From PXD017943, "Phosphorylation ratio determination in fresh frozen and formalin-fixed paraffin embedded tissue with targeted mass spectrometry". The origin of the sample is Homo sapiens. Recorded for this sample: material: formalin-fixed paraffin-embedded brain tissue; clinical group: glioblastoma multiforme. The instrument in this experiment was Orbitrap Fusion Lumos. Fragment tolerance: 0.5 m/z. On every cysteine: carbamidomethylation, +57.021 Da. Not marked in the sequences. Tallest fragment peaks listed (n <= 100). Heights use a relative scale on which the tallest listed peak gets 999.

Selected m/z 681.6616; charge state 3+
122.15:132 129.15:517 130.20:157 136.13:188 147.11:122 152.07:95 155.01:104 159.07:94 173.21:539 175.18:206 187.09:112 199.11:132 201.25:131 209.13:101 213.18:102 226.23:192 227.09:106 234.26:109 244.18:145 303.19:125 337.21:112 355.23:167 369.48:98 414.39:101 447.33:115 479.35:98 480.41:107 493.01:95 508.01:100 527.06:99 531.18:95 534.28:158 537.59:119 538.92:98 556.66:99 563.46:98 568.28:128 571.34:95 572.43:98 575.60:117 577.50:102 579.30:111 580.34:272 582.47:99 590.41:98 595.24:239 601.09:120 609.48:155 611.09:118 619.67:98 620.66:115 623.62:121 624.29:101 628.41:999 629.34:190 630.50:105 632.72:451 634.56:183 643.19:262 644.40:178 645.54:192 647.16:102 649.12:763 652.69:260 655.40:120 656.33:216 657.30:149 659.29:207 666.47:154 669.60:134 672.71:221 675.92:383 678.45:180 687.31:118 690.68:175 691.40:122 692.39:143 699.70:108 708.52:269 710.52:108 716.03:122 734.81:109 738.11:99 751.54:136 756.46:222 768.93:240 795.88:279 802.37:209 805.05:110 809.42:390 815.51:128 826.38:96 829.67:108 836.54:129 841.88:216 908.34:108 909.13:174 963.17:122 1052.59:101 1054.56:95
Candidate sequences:
1) KPEPLS(+79.97)PASYHQPEGVAR - 0.75
2) KPEPLSPAS(+79.97)YHQPEGVAR - 0.20
The doubt is over which residue is modified.
Taxon: Homo sapiens
Fragment annotation under the best match: Imm-Y = 136.13 | y3 2+ = 173.21 | y1 = 175.18 | b2 = 226.23 | b3-H2O = 337.21 | b3 = 355.23 | b10-H3PO4 2+ = 527.06 | y10 2+ = 572.43 | y6 = 628.41 | y6 13C = 629.34 | precursor-H3PO4 3+ = 649.12 | y12 2+ = 656.33 | precursor-H2O 3+ = 675.92 | y7 = 756.46